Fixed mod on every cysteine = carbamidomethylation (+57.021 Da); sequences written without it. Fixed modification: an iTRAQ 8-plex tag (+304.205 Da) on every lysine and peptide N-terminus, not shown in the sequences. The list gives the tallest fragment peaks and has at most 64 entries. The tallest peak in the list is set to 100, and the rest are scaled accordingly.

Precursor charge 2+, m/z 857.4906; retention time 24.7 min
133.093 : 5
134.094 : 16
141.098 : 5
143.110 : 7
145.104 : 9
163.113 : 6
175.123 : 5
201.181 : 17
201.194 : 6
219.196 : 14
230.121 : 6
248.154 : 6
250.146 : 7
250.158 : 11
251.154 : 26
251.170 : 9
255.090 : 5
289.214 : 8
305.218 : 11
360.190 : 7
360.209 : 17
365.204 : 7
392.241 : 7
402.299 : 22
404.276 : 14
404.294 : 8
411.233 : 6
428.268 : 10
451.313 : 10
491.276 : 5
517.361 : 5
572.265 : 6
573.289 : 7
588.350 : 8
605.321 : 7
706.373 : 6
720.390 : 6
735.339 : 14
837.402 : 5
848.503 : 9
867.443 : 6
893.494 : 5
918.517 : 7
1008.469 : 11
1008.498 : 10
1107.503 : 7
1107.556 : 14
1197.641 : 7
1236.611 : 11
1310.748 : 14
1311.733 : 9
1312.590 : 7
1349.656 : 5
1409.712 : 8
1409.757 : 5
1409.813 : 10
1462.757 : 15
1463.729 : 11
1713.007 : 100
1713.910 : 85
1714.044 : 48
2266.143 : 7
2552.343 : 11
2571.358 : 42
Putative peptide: VLNTGSPITVPVGR
Estimated probability: 90%
Runners-up: n/a
Mods: only the fixed ones
Formula: C69[13C]7H132N21[15N]O22
Theoretical neutral mass: 1713.0092 Da
Matched intensity: 10%
Backbone bonds with an ion: 4 of 13
Residues the ladder does not order: N3-V10, P11-G13
Peaks accounted for:
133.093 : 5 <n/a>
134.094 : 16 <n/a>
141.098 : 5 <n/a>
143.110 : 7 <n/a>
145.104 : 9 <n/a>
163.113 : 6 <n/a>
175.123 : 5 <y1+>
201.181 : 17 <n/a>
201.194 : 6 <n/a>
219.196 : 14 <n/a>
230.121 : 6 <n/a>
248.154 : 6 <n/a>
250.146 : 7 <n/a>
250.158 : 11 <n/a>
251.154 : 26 <n/a>
251.170 : 9 <n/a>
255.090 : 5 <n/a>
289.214 : 8 <n/a>
305.218 : 11 <n/a>
360.190 : 7 <n/a>
360.209 : 17 <n/a>
365.204 : 7 <n/a>
392.241 : 7 <n/a>
402.299 : 22 <n/a>
404.276 : 14 <b1+>
404.294 : 8 <n/a>
411.233 : 6 <y4-NH3+>
428.268 : 10 <y4+>
451.313 : 10 <n/a>
491.276 : 5 <n/a>
517.361 : 5 <b2+>
572.265 : 6 <n/a>
573.289 : 7 <n/a>
588.350 : 8 <n/a>
605.321 : 7 <n/a>
706.373 : 6 <n/a>
720.390 : 6 <n/a>
735.339 : 14 <n/a>
837.402 : 5 <n/a>
848.503 : 9 <precursor-H2O++>
867.443 : 6 <n/a>
893.494 : 5 <n/a>
918.517 : 7 <n/a>
1008.469 : 11 <n/a>
1008.498 : 10 <n/a>
1107.503 : 7 <n/a>
1107.556 : 14 <n/a>
1197.641 : 7 <y12+>
1236.611 : 11 <n/a>
1310.748 : 14 <y13+>
1311.733 : 9 <y13+ M+1>
1312.590 : 7 <n/a>
1349.656 : 5 <n/a>
1409.712 : 8 <n/a>
1409.757 : 5 <n/a>
1409.813 : 10 <n/a>
1462.757 : 15 <n/a>
1463.729 : 11 <n/a>
1713.007 : 100 <n/a>
1713.910 : 85 <n/a>
1714.044 : 48 <n/a>
2266.143 : 7 <n/a>
2552.343 : 11 <n/a>
2571.358 : 42 <n/a>

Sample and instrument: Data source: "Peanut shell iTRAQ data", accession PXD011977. Derived from Arachis hypogaea. The protein sample was treated with trypsin for digestion. Acquisition was done on TripleTOF 5600.